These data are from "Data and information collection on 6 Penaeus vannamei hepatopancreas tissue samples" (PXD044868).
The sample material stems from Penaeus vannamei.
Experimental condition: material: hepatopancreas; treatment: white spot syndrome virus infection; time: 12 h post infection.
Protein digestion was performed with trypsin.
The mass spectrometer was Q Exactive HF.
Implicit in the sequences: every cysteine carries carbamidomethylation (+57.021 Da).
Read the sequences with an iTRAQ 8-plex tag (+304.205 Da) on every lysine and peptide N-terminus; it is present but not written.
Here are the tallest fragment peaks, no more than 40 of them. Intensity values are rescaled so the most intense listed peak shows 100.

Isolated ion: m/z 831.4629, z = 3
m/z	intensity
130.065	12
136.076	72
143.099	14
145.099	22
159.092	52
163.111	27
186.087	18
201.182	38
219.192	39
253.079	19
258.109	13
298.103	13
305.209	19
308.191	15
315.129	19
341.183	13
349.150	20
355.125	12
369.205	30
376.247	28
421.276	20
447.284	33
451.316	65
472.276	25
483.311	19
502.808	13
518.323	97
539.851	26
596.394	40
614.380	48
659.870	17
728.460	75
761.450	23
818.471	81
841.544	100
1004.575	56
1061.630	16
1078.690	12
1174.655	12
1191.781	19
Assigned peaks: {"136.08": "immonium Y", "159.09": "immonium W", "186.09": "internal-GQ", "258.11": "internal-QE", "315.13": "internal-GQE", "349.15": "internal-YGQ", "376.25": "b1", "447.28": "b2", "451.32": "y1", "518.32": "b3", "614.38": "y2", "728.46": "b5", "761.45": "y3", "818.47": "y4", "841.54": "b6", "1061.63": "b8", "1174.66": "y7"}
Proposed sequence: AAAPIIYGQEGLWGFYK, 99%
PTMs: only the fixed ones; Chemical formula: C106[13C]14H178N26[15N]2O29; Monoisotopic mass: 2491.3725 Da; Error: -2.3 ppm; Explained intensity: 60%; Observed mass: 2491.367 Da